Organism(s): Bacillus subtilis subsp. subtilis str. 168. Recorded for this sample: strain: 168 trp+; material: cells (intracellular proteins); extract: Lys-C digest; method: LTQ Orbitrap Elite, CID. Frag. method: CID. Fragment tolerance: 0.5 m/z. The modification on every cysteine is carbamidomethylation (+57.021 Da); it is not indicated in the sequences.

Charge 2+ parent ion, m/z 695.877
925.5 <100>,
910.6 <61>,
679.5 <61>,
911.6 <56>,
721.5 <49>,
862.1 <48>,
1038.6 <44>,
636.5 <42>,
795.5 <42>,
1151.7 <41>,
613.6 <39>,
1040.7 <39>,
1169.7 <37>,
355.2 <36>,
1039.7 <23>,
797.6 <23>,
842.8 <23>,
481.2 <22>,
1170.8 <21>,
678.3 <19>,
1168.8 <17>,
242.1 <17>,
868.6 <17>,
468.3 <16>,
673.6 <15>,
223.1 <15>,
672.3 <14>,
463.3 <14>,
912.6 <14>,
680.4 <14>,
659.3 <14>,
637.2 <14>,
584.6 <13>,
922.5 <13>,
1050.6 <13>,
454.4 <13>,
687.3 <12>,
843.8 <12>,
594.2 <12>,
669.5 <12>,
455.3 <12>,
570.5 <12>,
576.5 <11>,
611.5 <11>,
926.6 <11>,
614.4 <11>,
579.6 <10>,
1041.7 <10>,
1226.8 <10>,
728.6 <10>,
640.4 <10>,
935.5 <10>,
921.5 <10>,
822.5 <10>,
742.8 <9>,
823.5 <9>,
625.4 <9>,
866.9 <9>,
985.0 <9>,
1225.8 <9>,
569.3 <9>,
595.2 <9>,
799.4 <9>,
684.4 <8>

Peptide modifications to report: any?
None.

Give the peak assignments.
223.1 y2; 481.2 y4; 594.2 y5; 822.5 y7; 1050.6 y9; 242.1 b2; 454.4 b4; 569.3 b5; 684.4 b6; 797.6 b7; 910.6 b8; 1168.8 b10; 1225.8 b11; 613.6 b11^2; 463.3 y4-H2O; 1151.7 b10-NH3

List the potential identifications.
KIVLDDLIEEGF
Assignment confidence: 0.99

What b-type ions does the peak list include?
b2, b4, b5, b6, b7, b8, b10 and b11.